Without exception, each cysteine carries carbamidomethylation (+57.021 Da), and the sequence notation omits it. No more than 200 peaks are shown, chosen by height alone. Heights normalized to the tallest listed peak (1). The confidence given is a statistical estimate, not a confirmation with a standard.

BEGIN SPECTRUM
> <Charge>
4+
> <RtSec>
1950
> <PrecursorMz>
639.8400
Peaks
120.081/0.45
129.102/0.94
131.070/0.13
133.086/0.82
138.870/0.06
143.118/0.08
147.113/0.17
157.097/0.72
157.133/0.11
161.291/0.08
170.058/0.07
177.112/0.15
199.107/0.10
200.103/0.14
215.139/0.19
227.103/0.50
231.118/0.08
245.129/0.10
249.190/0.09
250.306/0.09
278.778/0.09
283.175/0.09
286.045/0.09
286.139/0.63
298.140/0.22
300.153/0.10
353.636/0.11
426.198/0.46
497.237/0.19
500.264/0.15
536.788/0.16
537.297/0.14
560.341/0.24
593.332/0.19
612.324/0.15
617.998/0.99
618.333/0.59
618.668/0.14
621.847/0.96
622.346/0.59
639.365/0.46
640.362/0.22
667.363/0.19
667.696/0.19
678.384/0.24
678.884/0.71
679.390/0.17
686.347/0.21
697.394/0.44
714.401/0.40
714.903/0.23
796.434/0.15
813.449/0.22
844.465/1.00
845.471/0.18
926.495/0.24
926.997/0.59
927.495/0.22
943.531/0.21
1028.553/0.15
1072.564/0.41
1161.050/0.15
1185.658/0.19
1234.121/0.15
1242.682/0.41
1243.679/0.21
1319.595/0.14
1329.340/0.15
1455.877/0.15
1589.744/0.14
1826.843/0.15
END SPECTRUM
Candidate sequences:
- GVEITGFPEAQALGLEVFHAGTALK picked at isotope +1 (prob. 0.90)
Modifications: none
Explained intensity: 73%
Cleavages seen: 14 of 24
Protein's organism: Homo sapiens
Neutral mass: 2555.331 Da (M+1 peak)
Ion assignments:
- 120.081: imm F
- 129.102: a2
- 147.113: y1
- 157.097: b2
- 199.107: int. PE-28
- 200.103: int. AQ
- 215.139: int. IT
- 227.103: int. PE
- 245.129: int. FP
- 286.139: b3
- 298.140: int. PEA
- 300.153: int. GLE
- 426.198: int. PEAQ
- 500.264: b5
- 536.788: y10^2
- 560.341: y6
- 593.332: y11^2
- 617.998: y18^3
- 618.333: y18^3+i
- 618.668: y18^3+2i
- 621.847: y12^2
- 622.346: y12^2+i
- 678.384: y13^2
- 678.884: y13^2+i
- 679.390: y13^2+2i
- 686.347: b7-18
- 697.394: y7
- 813.449: y16^2
- 844.465: y8
- 845.471: y8+i
- 926.495: y18^2
- 926.997: y18^2+i
- 927.495: y18^2+2i
- 943.531: y9
- 1028.553: y20^2
- 1072.564: y10
- 1185.658: y11
- 1242.682: y12
- 1243.679: y12+i

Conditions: Organism(s): Homo sapiens. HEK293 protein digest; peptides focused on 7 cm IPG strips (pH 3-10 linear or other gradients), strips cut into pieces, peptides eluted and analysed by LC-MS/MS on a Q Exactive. Recorded for this sample: run type: fraction series; strain: HEK293; material: cells; fraction: 10. The digestion used trypsin. The fragmentation method was HCD.